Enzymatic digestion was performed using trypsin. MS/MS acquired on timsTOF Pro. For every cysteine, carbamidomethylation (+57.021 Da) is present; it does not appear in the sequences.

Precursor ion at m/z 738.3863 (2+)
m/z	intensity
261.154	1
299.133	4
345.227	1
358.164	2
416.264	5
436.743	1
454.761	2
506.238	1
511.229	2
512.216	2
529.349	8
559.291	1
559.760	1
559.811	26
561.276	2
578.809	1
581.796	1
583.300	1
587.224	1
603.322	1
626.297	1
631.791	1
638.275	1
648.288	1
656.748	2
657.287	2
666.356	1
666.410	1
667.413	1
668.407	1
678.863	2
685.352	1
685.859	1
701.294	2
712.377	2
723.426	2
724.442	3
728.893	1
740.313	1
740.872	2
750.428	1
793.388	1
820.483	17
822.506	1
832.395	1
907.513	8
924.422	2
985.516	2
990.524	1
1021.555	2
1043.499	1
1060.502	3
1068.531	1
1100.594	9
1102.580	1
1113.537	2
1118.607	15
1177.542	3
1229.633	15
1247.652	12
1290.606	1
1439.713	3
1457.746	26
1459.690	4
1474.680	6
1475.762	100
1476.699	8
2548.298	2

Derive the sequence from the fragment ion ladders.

The precursor ion (m/z 738.3863, charge 2+) has a neutral mass of 1474.758 Da.

y ions: C-terminus first, starting mass water plus a proton (19.018):
y? 345.227: +326.209 = residues not identified by this step
y? 416.264: +71.037 = A
y? 529.349: +113.085 = L/I
y? 666.410: +137.061 = H
y? 723.426: +57.016 = G
y? 820.483: +97.057 = P
y? 907.513: +87.030 = S
y? 1021.555: +114.042 = N
y? 1118.607: +97.052 = P
y? 1247.652: +129.045 = E
Final y -> MH+: 228.11 = a mass that would fit D + L/I, or E + V

In the b series, reading runs from the N-terminus and begins at a proton (1.007):
b? 358.164: +357.157 = residues not identified by this step
b? 1060.502: +702.338 = residues not identified by this step

These steps get as far as <228.11>EPNSPGHLA<326.209>, leaving the gaps open. Each L may be isoleucine.

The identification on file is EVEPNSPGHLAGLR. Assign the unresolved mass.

The gap of 228.11 is EV, calculated 228.111.
The gap of 326.209 is GLR, calculated 326.207.
Peptide mass: 1474.753 Da (calculated).

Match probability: 0.99
Assigned peaks: y3 345.227; b3 358.164; y4 416.264; y5 529.349; y11^2 559.811; b6-H2O 638.275; y6 666.410; y7 723.426; y8 820.483; y9 907.513; y10 1021.555; b10-NH3 1043.499; b10 1060.502; y11-H2O 1100.594; b11-H2O 1113.537; y11 1118.607; y12-H2O 1229.633; y12 1247.652; precursor 1475.762